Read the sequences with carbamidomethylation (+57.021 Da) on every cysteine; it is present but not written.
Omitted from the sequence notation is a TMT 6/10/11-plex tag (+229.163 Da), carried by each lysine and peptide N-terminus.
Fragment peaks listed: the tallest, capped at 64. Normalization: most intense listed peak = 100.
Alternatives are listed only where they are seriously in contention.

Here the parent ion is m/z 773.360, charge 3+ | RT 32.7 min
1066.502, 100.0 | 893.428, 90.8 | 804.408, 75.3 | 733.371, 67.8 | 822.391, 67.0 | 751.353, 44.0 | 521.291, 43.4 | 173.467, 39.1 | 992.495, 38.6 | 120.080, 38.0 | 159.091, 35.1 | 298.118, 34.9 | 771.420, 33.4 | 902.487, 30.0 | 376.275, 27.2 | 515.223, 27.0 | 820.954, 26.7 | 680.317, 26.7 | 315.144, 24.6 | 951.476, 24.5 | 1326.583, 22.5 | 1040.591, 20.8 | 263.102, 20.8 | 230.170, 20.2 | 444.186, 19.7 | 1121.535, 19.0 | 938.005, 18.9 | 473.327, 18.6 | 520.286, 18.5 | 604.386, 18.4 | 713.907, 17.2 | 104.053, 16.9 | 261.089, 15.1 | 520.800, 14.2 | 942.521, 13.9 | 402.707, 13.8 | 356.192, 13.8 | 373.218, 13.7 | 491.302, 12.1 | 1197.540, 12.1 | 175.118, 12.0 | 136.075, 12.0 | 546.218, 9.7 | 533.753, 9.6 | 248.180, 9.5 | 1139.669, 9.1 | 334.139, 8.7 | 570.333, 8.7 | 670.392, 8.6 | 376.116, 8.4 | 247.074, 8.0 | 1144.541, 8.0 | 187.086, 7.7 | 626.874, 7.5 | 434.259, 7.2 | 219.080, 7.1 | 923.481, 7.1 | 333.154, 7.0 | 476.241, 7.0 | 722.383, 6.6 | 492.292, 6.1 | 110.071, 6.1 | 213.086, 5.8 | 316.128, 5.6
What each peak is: 175.118 y1+ +R; 373.218 y3+ +PT; 520.286 y4+ +F; 680.317 y5+ +C; 751.353 y6+ +A; 822.391 y7+ +A; 893.428 y8+ +A; 992.495 y9+ +V; 1121.535 y10+ +E; 434.259 b2+ +GF; 521.291 b3+ +S; 733.371 b5+ +PD; 804.408 b6+ +A; 951.476 b7+ +F; 1066.502 b8+ +D; 1197.540 b9+ +M; 1326.583 b10+ +E; 356.192 y3-NH3+; 923.481 a7+; 213.086 internal-PD; 219.080 internal-DM-CO; 247.074 internal-DM; 261.089 internal-ME; 263.102 internal-FD; 334.139 internal-DAF; 376.116 internal-DME; 546.218 internal-PDAFD; 104.053 imm(M); 120.080 imm(F); 230.170 whole tag
Peptide: GFSPDAFDMEVAAACFPTR
Probability correct: 99%
Other contenders: n/a
Elemental formula: C100[13C]4H153N24[15N]O31S2 | Intensity explained: 60% | Bond coverage: 15 of 18 | Source protein: Nucleoporin NUP82 (NUP82, G0S4F3) | Organism: Chaetomium thermophilum | Neutral mass: 2317.058 Da | Residues the ladder does not order: G1-F2, P4-D5, P17-T18

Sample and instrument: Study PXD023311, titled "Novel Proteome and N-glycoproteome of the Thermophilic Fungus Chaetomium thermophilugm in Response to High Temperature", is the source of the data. The sample was taken from Thermochaetoides thermophila. Conditions of this sample: strain: CGMCC 3.17990; material: mycelium; medium: CCM medium; time: 3 days growth; temperature: 30, 50 and 55 °C mixed in one TMT set; fraction: 2. Cleaved with trypsin. Instrument: Q Exactive Plus (fragmentation by HCD).